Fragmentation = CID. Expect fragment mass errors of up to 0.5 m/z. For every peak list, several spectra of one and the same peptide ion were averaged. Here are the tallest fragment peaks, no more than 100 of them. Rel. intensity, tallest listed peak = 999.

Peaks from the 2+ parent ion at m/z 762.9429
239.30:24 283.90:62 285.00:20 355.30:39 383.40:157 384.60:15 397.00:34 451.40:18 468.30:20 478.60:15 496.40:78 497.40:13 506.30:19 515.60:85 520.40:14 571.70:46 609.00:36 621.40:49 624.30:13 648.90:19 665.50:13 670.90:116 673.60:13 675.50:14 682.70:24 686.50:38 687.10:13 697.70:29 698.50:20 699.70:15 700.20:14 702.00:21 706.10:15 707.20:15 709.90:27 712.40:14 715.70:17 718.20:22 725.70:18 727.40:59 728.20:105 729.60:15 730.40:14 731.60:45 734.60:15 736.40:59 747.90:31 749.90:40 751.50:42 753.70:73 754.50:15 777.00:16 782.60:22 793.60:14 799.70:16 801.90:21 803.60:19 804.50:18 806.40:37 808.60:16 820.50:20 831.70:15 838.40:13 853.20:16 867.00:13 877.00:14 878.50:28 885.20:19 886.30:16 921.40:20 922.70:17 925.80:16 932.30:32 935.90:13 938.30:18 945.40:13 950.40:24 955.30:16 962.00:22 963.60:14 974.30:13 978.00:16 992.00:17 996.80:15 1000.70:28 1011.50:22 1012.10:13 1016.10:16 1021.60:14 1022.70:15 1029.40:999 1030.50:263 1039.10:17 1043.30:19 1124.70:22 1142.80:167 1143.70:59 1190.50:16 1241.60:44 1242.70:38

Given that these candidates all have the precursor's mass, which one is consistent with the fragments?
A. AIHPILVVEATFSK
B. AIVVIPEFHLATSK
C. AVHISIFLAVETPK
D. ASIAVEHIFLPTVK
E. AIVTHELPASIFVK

(B)

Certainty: 99%
Annotation: 1029.40 (y9) | 515.60 (y9^2+) | 1142.80 (y10) | 1241.60 (y11) | 621.40 (y11^2+) | 670.90 (y12^2+) | 727.40 (y13^2+) | 383.40 (b4) | 496.40 (b5) | 1011.50 (y9-H2O) | 1124.70 (y10-H2O) | 355.30 (a4) | 468.30 (a5) | 497.40 (b5 13C) | 1030.50 (y9 13C) | 1143.70 (y10 13C) | 1242.70 (y11 13C)